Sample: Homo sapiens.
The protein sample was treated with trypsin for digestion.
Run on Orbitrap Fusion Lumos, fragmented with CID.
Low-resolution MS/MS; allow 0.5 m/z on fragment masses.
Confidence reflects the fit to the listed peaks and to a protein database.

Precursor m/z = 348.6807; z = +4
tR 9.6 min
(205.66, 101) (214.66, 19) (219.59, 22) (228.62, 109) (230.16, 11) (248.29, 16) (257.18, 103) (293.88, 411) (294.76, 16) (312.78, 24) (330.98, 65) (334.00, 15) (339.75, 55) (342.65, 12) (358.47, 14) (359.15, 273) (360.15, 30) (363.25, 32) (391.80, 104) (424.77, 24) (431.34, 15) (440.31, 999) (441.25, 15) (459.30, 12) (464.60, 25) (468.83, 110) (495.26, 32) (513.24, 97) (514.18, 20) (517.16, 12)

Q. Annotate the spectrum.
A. 440.31: y_7^2+, 293.88: y_7^3+, 359.15: b_1, 468.83: y_8^2+, 228.62: b_2^2+, 391.80: y_6^2+, 257.18: b_3^2+, 513.24: b_3, 363.25: y_5^2+, 495.26: b_3-18, 360.15: b_1 isotope, 514.18: b_3 isotope

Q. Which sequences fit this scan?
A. [+229.1629]-EPGPGHEHFR
Estimated confidence: almost certain, 99%

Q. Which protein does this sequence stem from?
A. pre-mRNA 3' end processing protein WDR33 (WDR33, Q9C0J8), residues 1187 to 1196.